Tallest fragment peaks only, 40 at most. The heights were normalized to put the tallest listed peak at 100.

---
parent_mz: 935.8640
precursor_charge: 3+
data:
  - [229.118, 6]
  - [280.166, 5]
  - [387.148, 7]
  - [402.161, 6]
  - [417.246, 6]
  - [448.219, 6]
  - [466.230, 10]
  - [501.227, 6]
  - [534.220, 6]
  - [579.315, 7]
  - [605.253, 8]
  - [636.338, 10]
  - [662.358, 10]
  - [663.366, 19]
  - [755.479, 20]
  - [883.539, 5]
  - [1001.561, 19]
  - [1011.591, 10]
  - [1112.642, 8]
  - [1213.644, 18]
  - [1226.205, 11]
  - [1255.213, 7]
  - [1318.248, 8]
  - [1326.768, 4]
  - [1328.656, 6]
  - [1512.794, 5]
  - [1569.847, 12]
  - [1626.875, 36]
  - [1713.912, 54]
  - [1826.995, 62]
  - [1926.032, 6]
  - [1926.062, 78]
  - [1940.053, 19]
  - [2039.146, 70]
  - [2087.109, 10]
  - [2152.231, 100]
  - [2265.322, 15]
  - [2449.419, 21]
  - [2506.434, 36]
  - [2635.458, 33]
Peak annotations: 417.246 (y3 +LER); 755.479 (y6 +PLK); 883.539 (y7 +Q); 1011.591 (y8 +Q); 1112.642 (y9 +T); 1326.768 (y11 +TL); 1569.847 (y14 +GGE); 1626.875 (y15 +G); 1713.912 (y16 +S); 1826.995 (y17 +I); 1926.062 (y18 +V); 2039.146 (y19 +I); 2152.231 (y20 +L); 2265.322 (y21 +I); 2449.419 (y23 +PS); 2506.434 (y24 +G); 2635.458 (y25 +E); 1318.248 (y25++); 636.338 (b7-H2O); 229.118 (internal VE)
Suggested sequence: AVEGPSILIVISGGGETLTQQPLKLER (near certain)
Chemical formula: C124H213N33O40; Calculated mass: 2804.5648 Da; From protein: Mannose-6-phosphate isomerase (NEMVEDRAFT_v1g169651, A7SEE9); Protein positions: 309-335; Taxon: Nematostella vectensis; Observed mass: 2804.570 Da; Stretches of unproven order: A1-V2, P5-S6, G14-E16, T17-L18, P22-K24, L25-R27

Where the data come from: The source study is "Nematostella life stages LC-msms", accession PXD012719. The specimen is from Nematostella vectensis. The proteins underwent trypsin digestion. Mass spectrometer used: Q Exactive. Charge deconvolution was applied to those fragments whose charge was readable.